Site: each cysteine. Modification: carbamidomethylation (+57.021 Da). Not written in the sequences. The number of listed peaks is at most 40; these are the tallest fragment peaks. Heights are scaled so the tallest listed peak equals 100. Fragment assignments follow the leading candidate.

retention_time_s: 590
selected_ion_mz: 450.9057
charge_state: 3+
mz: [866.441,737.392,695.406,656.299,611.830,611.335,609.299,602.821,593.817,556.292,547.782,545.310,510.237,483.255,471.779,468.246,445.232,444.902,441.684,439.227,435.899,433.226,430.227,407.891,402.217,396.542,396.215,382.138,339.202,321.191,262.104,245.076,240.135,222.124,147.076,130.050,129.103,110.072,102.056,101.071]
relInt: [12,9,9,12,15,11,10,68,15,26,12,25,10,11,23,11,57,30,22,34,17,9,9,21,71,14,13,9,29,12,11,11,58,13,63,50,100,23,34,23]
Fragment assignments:
101.071 immonium Q
102.056 immonium E
110.072 immonium H
130.050 y1-NH3
147.076 y1
222.124 b2-H2O
240.135 b2
245.076 y2-NH3
262.104 y2
321.191 b3-H2O
339.202 b3
382.138 HED internal
433.226 y7-H2O++
444.902 p-H2O+++
445.232 p-NH3+++
468.246 b4
471.779 b8-H2O++
545.310 b9++
547.782 y9-NH3++
556.292 y9++
593.817 b10-H2O++
602.821 b10++
611.335 y10-H2O++
611.830 y10-NH3++
656.299 y5
695.406 b6
866.441 y7-NH3
Putative peptide: (-17.03)-QKVEKVKHEDQ
Certainty: firm
Elemental formula: C58H95N17O20; Monoisotopic mass: 1349.6939 Da; Stretches of unproven order: Q1-K2, K5-V6, K7-E9

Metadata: Sample species: Homo sapiens. Fragmentation method: HCD.